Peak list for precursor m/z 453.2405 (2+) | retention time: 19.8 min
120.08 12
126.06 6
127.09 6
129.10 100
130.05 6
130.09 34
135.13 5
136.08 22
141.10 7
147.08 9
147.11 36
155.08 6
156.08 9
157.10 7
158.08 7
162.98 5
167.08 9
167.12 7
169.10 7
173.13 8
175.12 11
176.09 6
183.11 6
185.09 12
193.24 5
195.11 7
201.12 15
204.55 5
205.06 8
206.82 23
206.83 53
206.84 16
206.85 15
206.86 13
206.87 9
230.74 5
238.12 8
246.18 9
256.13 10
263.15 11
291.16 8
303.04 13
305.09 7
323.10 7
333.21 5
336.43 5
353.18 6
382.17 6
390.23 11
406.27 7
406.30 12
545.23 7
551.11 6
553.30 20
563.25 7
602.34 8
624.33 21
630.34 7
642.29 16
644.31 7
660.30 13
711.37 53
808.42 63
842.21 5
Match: PPSAYGSVK (confident, 99%)
Mods: none; Molecular formula: C41H64N10O13; Calculated monoisotopic mass: 904.4654 Da; Mass error: +1.1 ppm; Intensity explained: 51%; Bonds covered: 8 of 8; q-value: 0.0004; Measured neutral mass: 904.466 Da; Specificity: one end was not made by the enzyme; Order not fixed by the main ion series: none
Marked peaks: [(129.10, "y1-H2O"), (130.09, "y1-NH3"), (136.08, "immonium Y"), (147.11, "y1"), (167.12, "a2"), (195.11, "b2"), (238.12, "int(PSA-H2O)"), (246.18, "y2"), (256.13, "int(PSA)"), (333.21, "y3"), (353.18, "b4"), (390.23, "y4"), (553.30, "y5"), (563.25, "int(PSAYGS)"), (624.33, "y6"), (642.29, "b7-H2O"), (660.30, "b7"), (711.37, "y7"), (808.42, "y8")]

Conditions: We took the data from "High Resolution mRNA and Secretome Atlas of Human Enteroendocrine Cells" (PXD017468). Sampled organism(s): Homo sapiens. The sample: material: organoid conditioned medium; treatment: forskolin; dose: 10 µM; time: 24 h secretion after 5 days differentiation; extract: 10 kDa filtrate, endogenous peptides. Proteins were proteolysed with trypsin. Spectra from Q Exactive HF, fragmentation method HCD.